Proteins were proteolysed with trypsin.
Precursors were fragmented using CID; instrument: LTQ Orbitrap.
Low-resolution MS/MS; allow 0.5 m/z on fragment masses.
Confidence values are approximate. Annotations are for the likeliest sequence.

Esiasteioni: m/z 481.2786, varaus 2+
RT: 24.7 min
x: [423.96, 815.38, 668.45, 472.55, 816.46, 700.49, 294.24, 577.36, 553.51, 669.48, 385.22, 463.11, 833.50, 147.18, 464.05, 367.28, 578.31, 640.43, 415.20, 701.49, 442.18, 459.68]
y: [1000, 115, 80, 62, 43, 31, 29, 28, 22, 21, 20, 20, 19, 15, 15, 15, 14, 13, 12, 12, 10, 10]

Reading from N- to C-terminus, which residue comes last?
Lysine, K.

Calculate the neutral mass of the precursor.
First m/z − 1.00728, then × 2: 960.543 Da.

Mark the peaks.
147.18: y1
294.24: y2
577.36: y5
423.96: y7^2+
385.22: b3
668.45: b6
815.38: b7
367.28: b3-18
472.55: p-18^2+
578.31: y5 iso1
669.48: b6 iso1
816.46: b7 iso1

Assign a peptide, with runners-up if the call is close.
DLRPSVFK [99%]

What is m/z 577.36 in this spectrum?
m/z 577.36 is labelled y5, which refers to the last 5 residues (PSVFK), charge 1+.

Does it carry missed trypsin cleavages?
None were missed.